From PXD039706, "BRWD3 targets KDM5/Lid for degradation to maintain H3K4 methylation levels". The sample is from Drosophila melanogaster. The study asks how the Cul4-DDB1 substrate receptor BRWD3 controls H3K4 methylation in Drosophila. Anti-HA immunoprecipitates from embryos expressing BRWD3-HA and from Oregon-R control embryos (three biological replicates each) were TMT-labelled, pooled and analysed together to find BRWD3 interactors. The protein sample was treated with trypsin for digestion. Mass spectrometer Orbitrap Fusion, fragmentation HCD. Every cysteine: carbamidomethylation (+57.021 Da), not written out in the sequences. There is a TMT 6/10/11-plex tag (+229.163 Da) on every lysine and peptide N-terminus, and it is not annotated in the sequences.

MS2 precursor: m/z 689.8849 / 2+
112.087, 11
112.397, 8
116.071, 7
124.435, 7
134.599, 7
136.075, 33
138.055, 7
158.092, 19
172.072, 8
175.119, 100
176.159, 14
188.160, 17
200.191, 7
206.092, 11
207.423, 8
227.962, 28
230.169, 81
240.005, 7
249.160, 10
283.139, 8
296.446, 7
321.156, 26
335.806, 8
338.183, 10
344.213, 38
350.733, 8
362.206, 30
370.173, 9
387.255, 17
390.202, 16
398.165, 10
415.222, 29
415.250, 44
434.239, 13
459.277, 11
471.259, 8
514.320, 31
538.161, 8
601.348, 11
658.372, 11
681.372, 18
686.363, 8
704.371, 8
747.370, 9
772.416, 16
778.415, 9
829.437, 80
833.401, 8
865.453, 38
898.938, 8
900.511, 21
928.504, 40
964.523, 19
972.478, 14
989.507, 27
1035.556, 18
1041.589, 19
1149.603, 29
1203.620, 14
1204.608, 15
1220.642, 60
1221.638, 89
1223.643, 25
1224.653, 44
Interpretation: NAVSGNGVLYR (confidence 99%)
Modified residues: only the fixed ones | Formula: C57[13C]4H100N17[15N]O18 | Precursor error: -1.1 ppm | Explained intensity: 54% | Backbone bonds with an ion: 10 of 10 | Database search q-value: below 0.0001 | Order taken from the database: none
Peaks accounted for:
y_1: 175.119
y_2: 338.183
y_7: 778.415
y_8: 865.453
y_9: 964.523
y_10: 1035.556
b_1: 344.213
b_2: 415.250
b_3: 514.320
b_4: 601.348
b_5: 658.372
b_6: 772.416
b_7: 829.437
b_8: 928.504
b_9: 1041.589
y_1-NH3: 158.092
y_2-NH3: 321.156
y_3-NH3: 434.239
y_6-NH3: 704.371
a_2: 387.255
a_8: 900.511
parent-NH3++: 681.372
int(GN): 172.072
immonium R-NH3: 112.087
immonium Y: 136.075
intact tag: 230.169